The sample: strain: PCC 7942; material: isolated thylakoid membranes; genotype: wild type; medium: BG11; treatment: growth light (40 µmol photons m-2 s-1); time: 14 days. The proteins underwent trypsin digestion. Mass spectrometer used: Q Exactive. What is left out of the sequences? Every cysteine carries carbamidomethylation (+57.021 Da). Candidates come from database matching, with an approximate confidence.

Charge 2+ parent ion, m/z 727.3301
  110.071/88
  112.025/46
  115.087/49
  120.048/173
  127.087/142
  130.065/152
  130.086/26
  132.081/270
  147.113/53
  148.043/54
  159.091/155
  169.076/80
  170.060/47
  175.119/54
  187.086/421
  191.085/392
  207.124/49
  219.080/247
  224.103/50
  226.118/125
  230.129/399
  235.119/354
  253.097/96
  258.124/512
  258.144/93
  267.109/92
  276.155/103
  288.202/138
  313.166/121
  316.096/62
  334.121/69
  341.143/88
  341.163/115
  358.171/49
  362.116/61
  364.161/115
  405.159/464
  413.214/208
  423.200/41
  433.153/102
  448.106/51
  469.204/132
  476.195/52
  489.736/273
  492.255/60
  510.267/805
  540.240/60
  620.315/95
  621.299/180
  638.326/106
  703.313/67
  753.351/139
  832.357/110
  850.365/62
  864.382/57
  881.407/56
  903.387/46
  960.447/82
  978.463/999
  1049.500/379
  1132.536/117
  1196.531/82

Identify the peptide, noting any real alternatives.
AWM[Oxidation]APQDQPHEK (confident, 99%)

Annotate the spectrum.
978.463 is y8+; 510.267 is y4+; 258.124 is b2+; 405.159 is b3+; 230.129 is a2+; 191.085 is int M[Oxidation]A-CO; 1049.500 is y9+; 235.119 is int PH; 489.736 is y8++; 219.080 is int M[Oxidation]A; 413.214 is y3+; 621.299 is y5-NH3+; 159.091 is imm W; 753.351 is y6+; 469.204 is int PQDQ; 226.118 is int PQ; 1132.536 is y10-CH4SO+; 341.163 is b3-CH4SO+; 364.161 is int PHE; 638.326 is y5+; 276.155 is y2+; 620.315 is y5-H2O+; 258.144 is y2-H2O+; 267.109 is int HE; 341.143 is int PQD; 110.071 is imm H; 1196.531 is y10+; 960.447 is y8-H2O+; 334.121 is int WM[Oxidation]; 703.313 is int PQDQPH; 492.255 is y4-H2O+; 864.382 is y7-NH3+; 881.407 is y7+; 147.113 is y1+; 476.195 is b4+; 207.124 is int PH-CO; 130.086 is y1-NH3+

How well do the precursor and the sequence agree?
theoretical_mz=727.3301; error=0.0 ppm.